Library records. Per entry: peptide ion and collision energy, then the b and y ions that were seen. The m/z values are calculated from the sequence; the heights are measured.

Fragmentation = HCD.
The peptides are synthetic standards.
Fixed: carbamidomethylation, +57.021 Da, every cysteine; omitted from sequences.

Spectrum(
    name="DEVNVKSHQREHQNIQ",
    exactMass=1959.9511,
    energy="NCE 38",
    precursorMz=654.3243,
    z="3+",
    x=[147.076,245.077,260.160,344.145,374.203,458.188,502.262,557.257,595.295,597.305,638.811,639.321,661.826,702.858,730.355,752.392,794.385,809.414,851.406,858.948,924.465,1052.523,1189.582,1276.614],
    RelativeIntensity=[0.49,1.00,0.09,0.18,0.01,0.14,0.02,0.07,0.03,0.02,0.02,0.05,0.02,0.08,0.21,0.03,0.13,0.06,0.25,0.04,0.03,0.04,0.04,0.04],
    ion=["y1","b2","y2","b3","y3","b4","y4","b5","y9 2+","b10 2+","y10 2+","y5","b11 2+","y11 2+","b12 2+","y12 2+","b13 2+","y13 2+","b14 2+","y14 2+","y7","y8","y9","y10"]
)

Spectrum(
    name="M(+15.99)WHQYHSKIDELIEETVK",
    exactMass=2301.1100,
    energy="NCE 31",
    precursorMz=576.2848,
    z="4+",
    x=[147.113,246.181,334.122,347.229,359.703,450.185,471.181,476.271,528.914,557.748,599.240,605.314,614.290,657.006,671.803,718.398,736.325,792.867,831.482,849.409,899.362],
    RelativeIntensity=[0.21,0.11,0.06,0.13,0.10,0.02,0.07,0.24,0.06,0.06,0.02,1.00,0.03,0.03,0.14,0.66,0.33,0.41,0.07,0.02,0.03],
    ion=["y1","y2","b2","y3","y6 2+","b6 2+","b3","y4","b12 3+","b8 2+","b4","y5","b9 2+","y16 3+","b10 2+","y6","b11 2+","b12 2+","y7","b13 2+","b6"]
)

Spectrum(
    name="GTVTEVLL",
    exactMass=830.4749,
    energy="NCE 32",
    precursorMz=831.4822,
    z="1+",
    x=[159.076,245.186,258.145,344.254,359.193,488.235,587.304,700.388],
    RelativeIntensity=[0.11,0.22,0.20,0.13,0.56,1.00,0.60,0.11],
    ion=["b2","y2","b3","y3","b4","b5","b6","b7"]
)

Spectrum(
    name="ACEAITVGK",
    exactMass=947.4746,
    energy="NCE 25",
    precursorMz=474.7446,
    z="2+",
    x=[147.113,204.134,232.075,303.203,361.118,404.250,432.155,439.226,517.334,545.239,588.372,717.414,877.445],
    RelativeIntensity=[0.02,0.13,0.50,0.06,0.13,0.17,0.08,0.43,0.13,0.03,0.32,1.00,0.03],
    ion=["y1","y2","b2","y3","b3","y4","b4","y8 2+","y5","b5","y6","y7","y8"]
)

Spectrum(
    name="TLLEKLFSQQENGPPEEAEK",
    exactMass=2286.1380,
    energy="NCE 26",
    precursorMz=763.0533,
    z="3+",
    x=[147.113,215.139,328.223,347.193,400.195,428.706,457.266,594.835,605.278,614.278,659.356,698.445,702.330,744.888,799.383,845.513,856.405,915.947,932.545,970.448,980.468,1037.010,1060.604,1099.490,1431.748,1488.769],
    RelativeIntensity=[0.22,1.00,0.17,0.22,0.56,0.06,0.11,0.17,0.17,0.06,0.17,0.28,0.39,0.33,0.89,0.50,0.89,0.17,0.06,0.78,0.33,1.00,0.22,0.33,0.06,0.06],
    ion=["y1","b2","b3","y3","y7 2+","y8 2+","b4","b10 2+","y5","y11 2+","b11 2+","b6","y6","b13 2+","y7","b7","y8","y16 2+","b8","y9","y17 2+","y18 2+","b9","y10","b12","b13"]
)

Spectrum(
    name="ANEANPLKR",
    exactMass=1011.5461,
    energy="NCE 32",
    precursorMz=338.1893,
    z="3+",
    x=[175.119,186.087,257.179,303.214,314.200,315.130,349.719,414.240,416.298,513.351,627.394,698.431,827.473],
    RelativeIntensity=[0.50,0.11,0.28,0.19,0.06,0.04,0.02,0.01,0.17,1.00,0.28,0.17,0.03],
    ion=["y1","b2","y4 2+","y2","y5 2+","b3","y6 2+","y7 2+","y3","y4","y5","y6","y7"]
)

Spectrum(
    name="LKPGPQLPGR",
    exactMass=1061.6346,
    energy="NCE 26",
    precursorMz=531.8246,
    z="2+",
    x=[242.186,329.193,334.198,411.235,475.283,667.389,724.410,821.463],
    RelativeIntensity=[0.10,0.01,0.04,1.00,0.04,0.01,0.02,0.37],
    ion=["b2","y3","y6 2+","y8 2+","y9 2+","y6","y7","y8"]
)